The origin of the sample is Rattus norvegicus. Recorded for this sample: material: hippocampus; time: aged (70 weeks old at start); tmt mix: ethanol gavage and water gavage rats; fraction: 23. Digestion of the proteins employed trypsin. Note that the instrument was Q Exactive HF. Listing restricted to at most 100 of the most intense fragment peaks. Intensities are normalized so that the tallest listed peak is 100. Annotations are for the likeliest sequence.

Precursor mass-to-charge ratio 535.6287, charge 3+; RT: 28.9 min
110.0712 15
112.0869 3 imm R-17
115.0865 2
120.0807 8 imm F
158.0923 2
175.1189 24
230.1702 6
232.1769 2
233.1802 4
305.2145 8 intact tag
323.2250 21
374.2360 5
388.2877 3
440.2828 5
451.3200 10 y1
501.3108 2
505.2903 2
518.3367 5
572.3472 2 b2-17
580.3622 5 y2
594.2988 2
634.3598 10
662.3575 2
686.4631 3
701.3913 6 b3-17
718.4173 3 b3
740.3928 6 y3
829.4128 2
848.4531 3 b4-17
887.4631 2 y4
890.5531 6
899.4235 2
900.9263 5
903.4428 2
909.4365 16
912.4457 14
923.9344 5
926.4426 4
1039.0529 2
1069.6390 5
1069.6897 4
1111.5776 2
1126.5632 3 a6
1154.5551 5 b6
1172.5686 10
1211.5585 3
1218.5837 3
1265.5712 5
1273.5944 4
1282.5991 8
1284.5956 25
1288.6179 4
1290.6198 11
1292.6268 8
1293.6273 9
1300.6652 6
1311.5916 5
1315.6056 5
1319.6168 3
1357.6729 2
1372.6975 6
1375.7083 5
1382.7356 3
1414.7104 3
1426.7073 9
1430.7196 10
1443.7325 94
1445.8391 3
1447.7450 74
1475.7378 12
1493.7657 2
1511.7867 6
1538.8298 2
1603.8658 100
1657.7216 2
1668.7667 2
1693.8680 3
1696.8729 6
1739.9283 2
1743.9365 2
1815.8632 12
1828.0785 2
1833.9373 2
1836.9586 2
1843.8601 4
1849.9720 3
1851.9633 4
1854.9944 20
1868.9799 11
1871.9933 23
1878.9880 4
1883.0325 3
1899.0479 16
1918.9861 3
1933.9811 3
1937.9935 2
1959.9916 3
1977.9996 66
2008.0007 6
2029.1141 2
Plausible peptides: {"(+304.21)-RQEFC(+57.02)EK(+304.21)": "90%"}
Formula: C57[13C]14H115N15[15N]4O20S
Calculated monoisotopic mass: 1603.8638 Da
Error: +0.3 ppm
Intensity explained: 7%
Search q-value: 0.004